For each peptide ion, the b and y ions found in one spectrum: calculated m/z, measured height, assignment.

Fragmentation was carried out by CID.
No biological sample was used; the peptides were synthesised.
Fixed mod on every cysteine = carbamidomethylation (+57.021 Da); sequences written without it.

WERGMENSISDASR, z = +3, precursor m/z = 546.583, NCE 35
m/z=262.151; height=10; ann=y2
m/z=268.127; height=10; ann=y5(2+)
m/z=316.129; height=10; ann=b2
m/z=324.669; height=30; ann=y6(2+)
m/z=333.188; height=40; ann=y3
m/z=395.171; height=10; ann=b6(2+)
m/z=425.207; height=20; ann=y8(2+)
m/z=448.215; height=100; ann=y4
m/z=452.193; height=40; ann=b7(2+)
m/z=472.230; height=20; ann=b3
m/z=495.709; height=130; ann=b8(2+)
m/z=529.252; height=120; ann=b4
m/z=535.247; height=999; ann=y5
m/z=595.767; height=40; ann=b10(2+)
m/z=648.331; height=110; ann=y6
m/z=653.280; height=40; ann=b11(2+)
m/z=660.292; height=10; ann=b5
m/z=661.810; height=20; ann=y12(2+)
m/z=688.799; height=10; ann=b12(2+)
m/z=726.331; height=20; ann=y13(2+)
m/z=735.363; height=40; ann=y7
m/z=789.335; height=50; ann=b6
m/z=903.378; height=20; ann=b7
m/z=990.410; height=50; ann=b8

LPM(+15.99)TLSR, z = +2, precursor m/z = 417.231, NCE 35
m/z=211.144; height=30; ann=b2
m/z=262.151; height=30; ann=y2
m/z=312.163; height=50; ann=y5(2+)
m/z=358.180; height=10; ann=b3
m/z=360.689; height=999; ann=y6(2+)
m/z=375.235; height=20; ann=y3
m/z=476.283; height=70; ann=y4
m/z=623.318; height=130; ann=y5
m/z=720.371; height=50; ann=y6

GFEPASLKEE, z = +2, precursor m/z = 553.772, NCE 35
m/z=205.097; height=170; ann=b2
m/z=277.103; height=40; ann=y2
m/z=334.140; height=130; ann=b3
m/z=338.679; height=10; ann=y6(2+)
m/z=387.206; height=140; ann=y7(2+)
m/z=405.198; height=150; ann=y3
m/z=415.724; height=20; ann=b8(2+)
m/z=431.193; height=10; ann=b4
m/z=451.727; height=80; ann=y8(2+)
m/z=480.245; height=70; ann=b9(2+)
m/z=502.230; height=80; ann=b5
m/z=518.282; height=110; ann=y4
m/z=525.261; height=50; ann=y9(2+)
m/z=589.262; height=40; ann=b6
m/z=605.314; height=90; ann=y5
m/z=676.351; height=40; ann=y6
m/z=702.346; height=100; ann=b7
m/z=773.404; height=999; ann=y7
m/z=830.441; height=70; ann=b8
m/z=902.447; height=70; ann=y8
m/z=959.483; height=100; ann=b9

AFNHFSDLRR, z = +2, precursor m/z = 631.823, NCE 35
m/z=219.113; height=30; ann=b2
m/z=331.220; height=20; ann=y2
m/z=333.156; height=10; ann=b3
m/z=397.219; height=30; ann=y6(2+)
m/z=410.175; height=30; ann=b7(2+)
m/z=444.304; height=739; ann=y3
m/z=465.749; height=300; ann=y7(2+)
m/z=470.215; height=160; ann=b4
m/z=522.770; height=200; ann=y8(2+)
m/z=544.767; height=60; ann=b9(2+)
m/z=559.331; height=110; ann=y4
m/z=596.305; height=180; ann=y9(2+)
m/z=617.283; height=320; ann=b5
m/z=646.363; height=70; ann=y5
m/z=704.315; height=80; ann=b6
m/z=793.432; height=100; ann=y6
m/z=819.342; height=999; ann=b7
m/z=930.490; height=40; ann=y7
m/z=932.426; height=70; ann=b8
m/z=1044.533; height=10; ann=y8
m/z=1088.527; height=490; ann=b9

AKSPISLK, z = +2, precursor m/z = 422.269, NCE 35
m/z=147.113; height=40; ann=y1
m/z=200.139; height=300; ann=b2
m/z=260.197; height=30; ann=y2
m/z=287.171; height=70; ann=b3
m/z=347.229; height=40; ann=y3
m/z=349.216; height=10; ann=b7(2+)
m/z=386.750; height=150; ann=y7(2+)
m/z=460.313; height=10; ann=y4
m/z=497.308; height=20; ann=b5
m/z=557.366; height=270; ann=y5
m/z=584.340; height=20; ann=b6
m/z=644.398; height=999; ann=y6
m/z=697.424; height=70; ann=b7

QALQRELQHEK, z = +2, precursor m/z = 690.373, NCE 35
m/z=276.155; height=150; ann=y2
m/z=313.187; height=40; ann=b3
m/z=327.682; height=10; ann=y5(2+)
m/z=363.698; height=20; ann=b6(2+)
m/z=413.214; height=300; ann=y3
m/z=441.246; height=20; ann=b4
m/z=470.254; height=20; ann=y7(2+)
m/z=484.270; height=60; ann=b8(2+)
m/z=534.283; height=60; ann=y8(2+)
m/z=541.273; height=100; ann=y4
m/z=552.799; height=509; ann=b9(2+)
m/z=590.825; height=120; ann=y9(2+)
m/z=617.320; height=999; ann=b10(2+)
m/z=626.344; height=849; ann=y10(2+)
m/z=654.357; height=220; ann=y5
m/z=726.389; height=170; ann=b6
m/z=783.400; height=100; ann=y6
m/z=839.473; height=280; ann=b7
m/z=939.501; height=130; ann=y7
m/z=967.532; height=739; ann=b8
m/z=1067.559; height=60; ann=y8
m/z=1104.591; height=370; ann=b9
m/z=1180.643; height=60; ann=y9
m/z=1233.633; height=140; ann=b10
m/z=1251.680; height=50; ann=y10

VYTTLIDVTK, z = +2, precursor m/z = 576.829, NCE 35
m/z=248.160; height=60; ann=y2
m/z=263.139; height=290; ann=b2
m/z=347.229; height=120; ann=y3
m/z=364.187; height=110; ann=b3
m/z=445.763; height=40; ann=y8(2+)
m/z=462.256; height=220; ann=y4
m/z=465.234; height=20; ann=b4
m/z=527.295; height=20; ann=y9(2+)
m/z=688.424; height=160; ann=y6
m/z=691.403; height=110; ann=b6
m/z=789.472; height=240; ann=y7
m/z=806.429; height=20; ann=b7
m/z=890.519; height=999; ann=y8
m/z=905.498; height=20; ann=b8
m/z=1006.546; height=20; ann=b9
m/z=1053.583; height=30; ann=y9